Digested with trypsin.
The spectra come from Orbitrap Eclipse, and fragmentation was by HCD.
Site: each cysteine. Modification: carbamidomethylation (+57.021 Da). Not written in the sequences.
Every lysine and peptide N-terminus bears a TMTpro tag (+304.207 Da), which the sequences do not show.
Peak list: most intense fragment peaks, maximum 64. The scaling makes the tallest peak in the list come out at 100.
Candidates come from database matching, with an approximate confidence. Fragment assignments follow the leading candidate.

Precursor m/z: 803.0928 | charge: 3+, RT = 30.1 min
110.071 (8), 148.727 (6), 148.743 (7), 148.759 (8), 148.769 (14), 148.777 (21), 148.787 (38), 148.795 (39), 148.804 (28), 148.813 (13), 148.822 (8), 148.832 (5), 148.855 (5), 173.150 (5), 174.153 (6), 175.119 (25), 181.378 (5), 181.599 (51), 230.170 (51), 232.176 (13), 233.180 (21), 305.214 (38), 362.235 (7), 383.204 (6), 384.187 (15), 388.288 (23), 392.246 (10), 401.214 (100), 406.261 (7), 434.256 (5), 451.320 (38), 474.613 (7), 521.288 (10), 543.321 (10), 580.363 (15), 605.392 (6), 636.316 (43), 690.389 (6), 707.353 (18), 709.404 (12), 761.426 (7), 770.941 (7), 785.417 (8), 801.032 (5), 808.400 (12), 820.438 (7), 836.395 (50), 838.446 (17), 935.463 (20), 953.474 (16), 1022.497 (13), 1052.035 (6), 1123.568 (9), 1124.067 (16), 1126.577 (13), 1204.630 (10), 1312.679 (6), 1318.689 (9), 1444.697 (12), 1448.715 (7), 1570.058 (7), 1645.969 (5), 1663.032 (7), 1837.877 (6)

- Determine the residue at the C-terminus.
  Residue: lysine (K).

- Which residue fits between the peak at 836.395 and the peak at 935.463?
  For a gap of 99.068, the match is valine (V), with residue mass 99.068.

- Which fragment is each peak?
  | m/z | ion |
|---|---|
| 451.320 | y1 +K |
| 580.363 | y2 +E |
| 709.404 | y3 +E |
| 838.446 | y4 +E |
| 953.474 | y5 +D |
| 392.246 | b1 +S |
| 521.288 | b2 +E |
| 636.316 | b3 +D |
| 707.353 | b4 +A |
| 836.395 | b5 +E |
| 935.463 | b6 +V |
| 1022.497 | b7 +S |
| 785.417 | b9++ +KD |
| 820.438 | y4-H2O |
| 808.400 | a5 |
| 305.214 | whole tag |

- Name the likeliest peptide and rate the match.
  - SEDAEVSKDEEEK: confident

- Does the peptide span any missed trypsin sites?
  1 found, after K8.

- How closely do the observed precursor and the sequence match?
  Calculation gives m/z 803.0934, hence an error of -0.7 ppm.

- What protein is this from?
  High mobility group nucleosome-binding domain-containing protein 5 (Hmgn5, Q9JL35), residues 167 to 179.

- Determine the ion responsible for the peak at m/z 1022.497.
  The peak at m/z 1022.497 belongs to b7, i.e. the first 7 residues (SEDAEVS), charge 1+.